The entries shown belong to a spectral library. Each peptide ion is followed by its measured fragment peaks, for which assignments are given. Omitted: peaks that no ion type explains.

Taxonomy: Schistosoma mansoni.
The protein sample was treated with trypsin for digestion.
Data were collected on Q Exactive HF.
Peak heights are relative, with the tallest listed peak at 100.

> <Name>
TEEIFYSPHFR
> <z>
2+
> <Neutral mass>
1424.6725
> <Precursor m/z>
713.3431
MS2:
[102.055,2](Imm-E) [110.071,2](Imm-H) [120.081,18](Imm-F) [136.075,9](Imm-Y) [175.118,11](y1)
[203.102,28](a2) [213.087,3](b2-H2O) [215.138,10](int(EI-CO)) [231.097,34](b2) [243.134,12](int(EI))
[322.187,2](y2) [342.128,3](b3-H2O) [360.139,27](b3) [390.203,3](int(EIF)) [473.226,3](b4)
[556.298,21](y4) [643.330,29](y5) [806.392,47](y6) [953.458,100](y7) [1066.540,33](y8)
[1195.582,22](y9)
//
Confidence: confident